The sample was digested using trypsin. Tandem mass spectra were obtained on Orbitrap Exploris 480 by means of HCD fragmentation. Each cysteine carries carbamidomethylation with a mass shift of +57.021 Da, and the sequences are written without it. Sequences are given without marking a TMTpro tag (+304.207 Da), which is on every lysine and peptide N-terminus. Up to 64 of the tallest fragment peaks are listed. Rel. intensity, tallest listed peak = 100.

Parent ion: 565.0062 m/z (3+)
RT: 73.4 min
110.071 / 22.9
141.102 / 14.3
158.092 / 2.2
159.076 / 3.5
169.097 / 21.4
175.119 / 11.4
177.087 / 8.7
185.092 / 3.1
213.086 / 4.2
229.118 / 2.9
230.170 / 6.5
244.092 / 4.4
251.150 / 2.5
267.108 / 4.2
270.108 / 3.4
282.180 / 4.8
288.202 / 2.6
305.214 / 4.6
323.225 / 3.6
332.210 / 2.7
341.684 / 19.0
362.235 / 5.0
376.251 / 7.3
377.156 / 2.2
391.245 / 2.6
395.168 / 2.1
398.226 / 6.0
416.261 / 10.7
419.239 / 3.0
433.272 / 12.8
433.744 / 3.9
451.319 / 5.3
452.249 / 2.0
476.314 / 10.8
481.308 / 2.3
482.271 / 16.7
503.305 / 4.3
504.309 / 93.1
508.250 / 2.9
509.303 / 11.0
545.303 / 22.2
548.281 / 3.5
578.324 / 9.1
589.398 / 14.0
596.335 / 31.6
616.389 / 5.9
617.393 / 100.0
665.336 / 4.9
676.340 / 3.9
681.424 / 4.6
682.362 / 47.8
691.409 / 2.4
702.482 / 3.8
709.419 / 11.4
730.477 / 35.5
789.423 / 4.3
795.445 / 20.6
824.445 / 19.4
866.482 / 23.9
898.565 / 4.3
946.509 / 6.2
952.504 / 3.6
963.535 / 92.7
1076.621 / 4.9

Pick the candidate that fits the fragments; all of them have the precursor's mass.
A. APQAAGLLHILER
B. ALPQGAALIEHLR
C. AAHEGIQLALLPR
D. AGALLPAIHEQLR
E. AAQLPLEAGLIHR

(D)

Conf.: confident
Peak annotations: b4 617.39, b3 504.31, y8 963.54, y5 682.36, b5 730.48, y7 866.48, imm(H) 110.07, y4 545.30, internal-PA 169.10, y6 795.45, y5^2 341.68, y8^2 482.27, internal-PA-CO 141.10, a4 589.40, b2 433.27, y1 175.12, a3 476.31, y3 416.26, b1 376.25, y8-NH3 946.51, y6^2 398.23, y5-NH3 665.34, y9 1076.62, internal-LPA 282.18, intact tag 305.21, b7 898.57, internal-HE 267.11, y7^2 433.74, internal-PAIHEQ 676.34, a5 702.48, internal-PAIHE 548.28, internal-PAIH 419.24, internal-IHEQ 508.25, y2 288.20, internal-IH 251.15, internal-HEQ-H2O 377.16, y1-NH3 158.09, internal-HEQ 395.17